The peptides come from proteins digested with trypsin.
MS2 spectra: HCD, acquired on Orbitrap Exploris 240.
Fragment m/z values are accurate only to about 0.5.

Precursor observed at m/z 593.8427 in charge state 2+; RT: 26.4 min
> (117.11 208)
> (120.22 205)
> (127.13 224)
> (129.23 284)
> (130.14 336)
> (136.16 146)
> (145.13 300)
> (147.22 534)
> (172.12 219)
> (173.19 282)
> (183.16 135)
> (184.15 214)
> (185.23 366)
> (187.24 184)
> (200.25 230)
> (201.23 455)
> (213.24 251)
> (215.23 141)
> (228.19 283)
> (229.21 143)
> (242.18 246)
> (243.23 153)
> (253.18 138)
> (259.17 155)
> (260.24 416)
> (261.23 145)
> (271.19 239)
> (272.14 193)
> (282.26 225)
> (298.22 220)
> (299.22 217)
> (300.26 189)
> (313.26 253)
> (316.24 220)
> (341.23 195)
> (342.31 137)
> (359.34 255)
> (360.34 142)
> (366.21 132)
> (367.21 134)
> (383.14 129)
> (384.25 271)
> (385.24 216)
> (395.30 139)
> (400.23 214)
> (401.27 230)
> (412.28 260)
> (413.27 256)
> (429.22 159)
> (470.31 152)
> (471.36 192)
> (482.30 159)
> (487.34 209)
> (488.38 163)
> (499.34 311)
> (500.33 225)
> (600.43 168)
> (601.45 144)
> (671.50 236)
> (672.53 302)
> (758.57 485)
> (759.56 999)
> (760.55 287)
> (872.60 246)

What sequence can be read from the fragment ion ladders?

Taking the precursor at m/z 593.8427 with its charge of 2+, we get a neutral mass of 1185.671 Da.

The y series goes from the C-terminus, and its starting value is water plus a proton (19.018):
y1 147.22: +128.20 = K/Q
y2 260.24: +113.02 = L/I
y3 359.34: +99.10 = V
y4 487.34: +128.00 = K/Q
y5 600.43: +113.09 = L/I
y6 671.50: +71.07 = A
y7 758.57: +87.07 = S
MH+ exceeds the last y ion by 428.11, corresponding to a gap of unknown composition

b ions read from the N-terminal end; the starting point is a proton (1.007):
b2 145.13: +144.12 = maybe G + S; order not shown
b4 316.24: +171.11 = maybe G + N; order not shown
b5 429.22: +112.98 = L/I

From these steps alone: {144.12}{171.11}LSAL(K/Q)VL(K/Q). L stands for leucine or isoleucine, which have the same mass.

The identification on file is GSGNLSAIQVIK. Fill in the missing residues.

144.12: GS, 144.053 by calculation
171.11: GN, 171.064 by calculation
Total: 1185.672 Da calculated, 1185.671 Da from the precursor.

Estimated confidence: high, 99%
Marked peaks:
147.22	y1 +K
260.24	y2 +I
359.34	y3 +V
487.34	y4 +Q
600.43	y5 +I
671.50	y6 +A
758.57	y7 +S
145.13	b2 +GS
316.24	b4 +GN
429.22	b5 +L
130.14	y1-17
470.31	y4-17
127.13	b2-18
184.15	b3-18
298.22	b4-18
412.28	b5-17
117.11	a2
401.27	a5